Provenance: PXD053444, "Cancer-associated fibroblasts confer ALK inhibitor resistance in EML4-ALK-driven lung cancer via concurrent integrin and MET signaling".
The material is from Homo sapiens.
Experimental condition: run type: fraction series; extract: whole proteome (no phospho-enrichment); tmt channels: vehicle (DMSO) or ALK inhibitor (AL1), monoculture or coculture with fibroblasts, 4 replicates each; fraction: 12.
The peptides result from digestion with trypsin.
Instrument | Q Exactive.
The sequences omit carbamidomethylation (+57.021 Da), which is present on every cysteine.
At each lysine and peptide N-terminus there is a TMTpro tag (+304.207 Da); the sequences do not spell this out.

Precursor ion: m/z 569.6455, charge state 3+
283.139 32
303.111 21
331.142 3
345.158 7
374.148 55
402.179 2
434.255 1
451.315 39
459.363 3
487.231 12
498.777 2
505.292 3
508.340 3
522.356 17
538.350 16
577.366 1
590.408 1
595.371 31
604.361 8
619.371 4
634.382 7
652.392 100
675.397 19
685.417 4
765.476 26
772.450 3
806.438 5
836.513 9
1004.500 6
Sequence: EAVAMESYAK
Confidence: 99%
Elemental formula: C63[13C]14H125N13[15N]4O23S; Cleavages seen: 9 of 9; Source protein: T-complex protein 1 subunit beta (CCT2, P78371); Neutral mass: 1705.915 Da; Stretches of unproven order: none
Peaks accounted for: 451.315 is y1 +K; 522.356 is y2 +A; 685.417 is y3 +Y; 772.450 is y4 +S; 434.255 is b1 +E; 505.292 is b2 +A; 604.361 is b3 +V; 675.397 is b4 +A; 806.438 is b5 +M; 1004.500 is b7-H2O